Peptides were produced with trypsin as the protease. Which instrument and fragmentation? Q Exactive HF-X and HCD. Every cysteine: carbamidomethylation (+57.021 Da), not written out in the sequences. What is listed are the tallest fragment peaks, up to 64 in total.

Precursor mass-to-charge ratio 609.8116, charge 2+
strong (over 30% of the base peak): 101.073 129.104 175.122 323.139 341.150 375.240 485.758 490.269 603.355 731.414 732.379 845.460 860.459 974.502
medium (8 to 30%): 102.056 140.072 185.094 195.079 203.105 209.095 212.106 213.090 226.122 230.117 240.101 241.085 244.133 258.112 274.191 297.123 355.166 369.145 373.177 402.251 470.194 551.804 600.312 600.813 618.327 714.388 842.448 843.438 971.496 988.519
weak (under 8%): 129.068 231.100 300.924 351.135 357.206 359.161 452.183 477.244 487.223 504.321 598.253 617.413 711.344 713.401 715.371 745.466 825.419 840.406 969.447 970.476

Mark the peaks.
| m/z | ion |
|---|---|
| 175.122 | y1 +R |
| 274.191 | y2 +V |
| 375.240 | y3 +T |
| 490.269 | y4 +D |
| 603.355 | y5 +I |
| 731.414 | y6 +Q |
| 860.459 | y7 +E |
| 988.519 | y8 +Q |
| 231.100 | b2 +ET |
| 359.161 | b3 +Q |
| 713.401 | y6-H2O |
| 714.388 | y6-NH3 |
| 357.206 | y6-H2O^2 |
| 842.448 | y7-H2O |
| 843.438 | y7-NH3 |
| 971.496 | y8-NH3 |
| 485.758 | y8-H2O^2 |
| 213.090 | b2-H2O |
| 341.150 | b3-H2O |
| 470.194 | b4-H2O |
| 598.253 | b5-H2O |
| 711.344 | b6-H2O |
| 102.056 | a1 |
| 203.105 | a2 |
| 212.106 | int(TQ-H2O) |
| 230.117 | int(TQ) |
| 240.101 | int(QE-H2O) |
| 258.112 | int(QE) |
| 487.223 | int(TQEQ) |
| 101.073 | imm Q |

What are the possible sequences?
- ETQEQIDTVR, probability 0.99

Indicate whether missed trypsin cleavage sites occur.
None were missed.

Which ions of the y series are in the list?
y1, y2, y3, y4, y5, y6, y7 and y8.